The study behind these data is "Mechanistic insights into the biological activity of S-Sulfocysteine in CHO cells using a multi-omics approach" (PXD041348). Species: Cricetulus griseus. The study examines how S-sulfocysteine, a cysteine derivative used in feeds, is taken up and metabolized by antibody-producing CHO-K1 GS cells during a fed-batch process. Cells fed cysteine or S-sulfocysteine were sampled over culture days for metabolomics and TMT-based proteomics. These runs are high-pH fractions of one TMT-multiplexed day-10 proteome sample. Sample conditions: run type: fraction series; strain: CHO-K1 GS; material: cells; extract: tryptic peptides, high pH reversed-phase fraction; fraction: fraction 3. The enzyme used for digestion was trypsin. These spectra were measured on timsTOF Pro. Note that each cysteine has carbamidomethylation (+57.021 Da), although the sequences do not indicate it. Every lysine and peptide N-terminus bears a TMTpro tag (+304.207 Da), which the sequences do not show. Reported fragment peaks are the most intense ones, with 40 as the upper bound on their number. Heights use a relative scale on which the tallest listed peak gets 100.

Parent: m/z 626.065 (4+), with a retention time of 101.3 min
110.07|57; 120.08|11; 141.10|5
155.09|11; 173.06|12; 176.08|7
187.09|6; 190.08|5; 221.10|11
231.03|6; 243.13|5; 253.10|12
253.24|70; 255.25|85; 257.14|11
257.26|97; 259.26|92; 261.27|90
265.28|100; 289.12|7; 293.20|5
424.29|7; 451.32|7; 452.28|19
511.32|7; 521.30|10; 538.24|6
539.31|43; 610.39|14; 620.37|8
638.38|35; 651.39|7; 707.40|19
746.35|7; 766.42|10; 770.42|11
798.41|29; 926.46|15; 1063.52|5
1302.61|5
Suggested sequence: FSVCVLGDQQHCDEAK (secure, 99%)
Modified residues: only the fixed ones | Molecular formula: C94[13C]14H171N25[15N]4O34S2 | Calculated mass: 2500.2336 Da | Cleavages seen: 10 of 15 | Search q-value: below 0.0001 | Order not shown by the fragments: V5-L6, G7-Q10, E14-A15
Fragment ions:
110.07|57 H immonium; 120.08|11 F immonium; 141.10|5 n/a
155.09|11 n/a; 173.06|12 n/a; 176.08|7 n/a
187.09|6 n/a; 190.08|5 n/a; 221.10|11 n/a
231.03|6 n/a; 243.13|5 n/a; 253.10|12 n/a
253.24|70 n/a; 255.25|85 n/a; 257.14|11 n/a
257.26|97 n/a; 259.26|92 n/a; 261.27|90 n/a
265.28|100 n/a; 289.12|7 n/a; 293.20|5 n/a
424.29|7 a(1); 451.32|7 y(1); 452.28|19 b(1)
511.32|7 a(2); 521.30|10 b(2)-18; 538.24|6 n/a
539.31|43 b(2); 610.39|14 a(3); 620.37|8 b(3)-18
638.38|35 b(3); 651.39|7 y(3); 707.40|19 n/a
746.35|7 y(10)^2; 766.42|10 y(4); 770.42|11 a(4)
798.41|29 b(4); 926.46|15 y(5); 1063.52|5 y(6)
1302.61|5 y(8)-17